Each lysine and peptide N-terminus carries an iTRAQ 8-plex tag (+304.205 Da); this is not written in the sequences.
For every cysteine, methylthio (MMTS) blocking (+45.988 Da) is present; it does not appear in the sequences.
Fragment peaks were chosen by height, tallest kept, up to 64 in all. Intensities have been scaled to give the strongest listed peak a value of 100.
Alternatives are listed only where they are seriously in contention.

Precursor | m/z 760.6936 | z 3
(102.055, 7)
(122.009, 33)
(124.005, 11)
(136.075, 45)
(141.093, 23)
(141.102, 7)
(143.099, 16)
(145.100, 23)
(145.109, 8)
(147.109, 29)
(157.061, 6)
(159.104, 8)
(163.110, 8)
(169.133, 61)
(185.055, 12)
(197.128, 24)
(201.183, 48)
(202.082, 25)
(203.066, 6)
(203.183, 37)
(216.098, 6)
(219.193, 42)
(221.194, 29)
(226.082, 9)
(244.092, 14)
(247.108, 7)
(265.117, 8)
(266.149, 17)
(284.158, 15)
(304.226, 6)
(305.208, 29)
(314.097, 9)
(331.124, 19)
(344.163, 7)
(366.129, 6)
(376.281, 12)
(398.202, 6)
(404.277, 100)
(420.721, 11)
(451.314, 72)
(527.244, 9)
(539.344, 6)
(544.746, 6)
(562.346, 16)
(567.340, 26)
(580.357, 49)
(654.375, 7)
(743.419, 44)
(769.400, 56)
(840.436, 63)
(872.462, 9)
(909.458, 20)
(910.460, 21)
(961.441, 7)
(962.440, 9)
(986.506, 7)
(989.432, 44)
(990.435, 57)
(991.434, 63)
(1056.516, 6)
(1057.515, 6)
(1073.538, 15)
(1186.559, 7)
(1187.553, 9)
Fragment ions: -
Hits: no reliable match
Precursor neutral mass: 2279.059 Da

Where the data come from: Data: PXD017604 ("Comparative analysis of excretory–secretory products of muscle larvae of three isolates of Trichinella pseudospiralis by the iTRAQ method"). Organism of origin: Trichinella pseudospiralis. Sample details: material: excretory-secretory products of muscle larvae; time: muscle larva stage; isolates mixed: USA, Australia, Russia (2 channels each). Proteolysis: trypsin. Data were collected on Q Exactive.